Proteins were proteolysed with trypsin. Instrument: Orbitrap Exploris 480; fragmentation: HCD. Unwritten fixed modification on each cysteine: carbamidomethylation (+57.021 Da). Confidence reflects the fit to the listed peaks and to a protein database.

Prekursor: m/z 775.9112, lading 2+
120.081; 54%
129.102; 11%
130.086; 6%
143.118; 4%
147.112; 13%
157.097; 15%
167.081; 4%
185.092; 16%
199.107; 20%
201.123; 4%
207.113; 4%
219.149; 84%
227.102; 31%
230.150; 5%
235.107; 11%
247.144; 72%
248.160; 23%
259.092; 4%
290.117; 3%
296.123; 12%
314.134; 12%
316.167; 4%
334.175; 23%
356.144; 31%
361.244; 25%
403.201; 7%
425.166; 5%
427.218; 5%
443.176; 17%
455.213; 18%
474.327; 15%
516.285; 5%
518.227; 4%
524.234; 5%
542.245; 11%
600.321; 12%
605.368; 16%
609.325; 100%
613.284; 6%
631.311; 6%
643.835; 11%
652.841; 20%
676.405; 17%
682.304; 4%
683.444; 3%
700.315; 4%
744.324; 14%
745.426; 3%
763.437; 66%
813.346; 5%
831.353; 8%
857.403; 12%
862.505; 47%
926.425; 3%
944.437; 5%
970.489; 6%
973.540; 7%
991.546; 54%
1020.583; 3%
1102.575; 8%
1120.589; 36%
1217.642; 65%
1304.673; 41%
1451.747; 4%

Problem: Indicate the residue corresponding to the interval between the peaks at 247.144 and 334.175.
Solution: The gap is 87.031, which matches serine (S), residue mass 87.032.

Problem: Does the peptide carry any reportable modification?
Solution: No, nothing to report.

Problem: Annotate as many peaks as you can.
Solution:
immonium F	120.081
y1-18	129.102
y1-17	130.086
y1	147.112
int. SP-28	157.097
int. SP-18	167.081
int. SP	185.092
int. PE-28	199.107
int. FS-28	207.113
a2	219.149
int. PE	227.102
y2-18	230.150
int. FS	235.107
b2	247.144
y2	248.160
int. EE	259.092
int. SAM	290.117
int. SPE-18	296.123
int. SPE	314.134
b3-18	316.167
b3	334.175
int. PEE	356.144
y3	361.244
int. SAMI	403.201
int. SPEE	443.176
int. PEEV	455.213
y4	474.327
int. PEEVS	542.245
y11-18^2	600.321
y5	605.368
y11^2	609.325
int. PEEVSA	613.284
y12-18^2	643.835
y12^2	652.841
y6	676.405
y7-18	745.426
y7	763.437
b8-18	857.403
y8	862.505
y9-18	973.540
y9	991.546
y10-18	1102.575
y10	1120.589
y11	1217.642
y12	1304.673
y13	1451.747

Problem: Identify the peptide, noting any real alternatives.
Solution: VFSPEEVSAMILTK, 99%

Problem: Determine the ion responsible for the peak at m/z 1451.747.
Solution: The ion y13 gives the peak at m/z 1451.747; it corresponds to the last 13 residues (FSPEEVSAMILTK), charge 1+.